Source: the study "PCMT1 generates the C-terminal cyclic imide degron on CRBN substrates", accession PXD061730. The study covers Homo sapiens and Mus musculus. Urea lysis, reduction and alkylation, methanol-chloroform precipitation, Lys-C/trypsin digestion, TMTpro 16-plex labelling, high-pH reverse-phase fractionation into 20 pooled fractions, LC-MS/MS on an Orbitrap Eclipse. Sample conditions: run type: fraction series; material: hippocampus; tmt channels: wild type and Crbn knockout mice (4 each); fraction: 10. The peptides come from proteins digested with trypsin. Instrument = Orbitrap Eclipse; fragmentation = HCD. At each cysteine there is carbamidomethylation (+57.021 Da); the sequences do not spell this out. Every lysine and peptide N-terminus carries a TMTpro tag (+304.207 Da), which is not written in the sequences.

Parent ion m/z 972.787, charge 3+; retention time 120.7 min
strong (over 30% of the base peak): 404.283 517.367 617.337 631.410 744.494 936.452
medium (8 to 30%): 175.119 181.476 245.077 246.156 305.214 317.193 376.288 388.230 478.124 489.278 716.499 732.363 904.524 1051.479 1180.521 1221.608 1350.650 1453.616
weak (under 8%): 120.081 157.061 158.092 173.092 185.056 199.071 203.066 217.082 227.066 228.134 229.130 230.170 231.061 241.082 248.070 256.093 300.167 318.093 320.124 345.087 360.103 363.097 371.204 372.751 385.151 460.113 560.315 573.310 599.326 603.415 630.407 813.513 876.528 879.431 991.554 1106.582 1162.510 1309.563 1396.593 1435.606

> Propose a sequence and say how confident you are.
- VLNICSDDELGSEEDGFDGATAAAR (near certain)

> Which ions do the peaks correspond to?
175.119 (y1) | 246.156 (y2) | 317.193 (y3) | 388.230 (y4) | 489.278 (y5) | 560.315 (y6) | 617.337 (y7) | 732.363 (y8) | 879.431 (y9) | 936.452 (y10) | 1051.479 (y11) | 1180.521 (y12) | 1309.563 (y13) | 1396.593 (y14) | 1453.616 (y15) | 404.283 (b1) | 517.367 (b2) | 631.410 (b3) | 744.494 (b4) | 904.524 (b5) | 991.554 (b6) | 1106.582 (b7) | 1221.608 (b8) | 1350.650 (b9) | 158.092 (y1-NH3) | 229.130 (y2-NH3) | 300.167 (y3-NH3) | 371.204 (y4-NH3) | 599.326 (y7-H2O) | 1162.510 (y12-H2O) | 1435.606 (y15-H2O) | 376.288 (a1) | 603.415 (a3) | 716.499 (a4) | 876.528 (a5) | 173.092 (internal-AT) | 185.056 (internal-SD-H2O) | 199.071 (internal-SE-H2O) | 203.066 (internal-SD) | 217.082 (internal-SE) | 227.066 (internal-DE-H2O) | 228.134 (internal-LN) | 231.061 (internal-DD) | 245.077 (internal-DE) | 248.070 (internal-CS) | 318.093 (internal-SDD) | 320.124 (internal-DGF) | 345.087 (internal-CSD-H2O) | 360.103 (internal-DDE) | 363.097 (internal-CSD) | 478.124 (internal-CSDD) | 120.081 (Imm-F) | 305.214 (tag ion)

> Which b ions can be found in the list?
b1, b2, b3, b4, b5, b6, b7, b8 and b9.

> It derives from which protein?
Protein phosphatase 3 catalytic subunit alpha (PPP3CA, Q08209, Homo sapiens), residues 368 to 392; the same sequence is also encoded elsewhere (other genes: 1).

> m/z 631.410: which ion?
m/z 631.410 is due to b3, that is, the first 3 residues (VLN), charge 1+.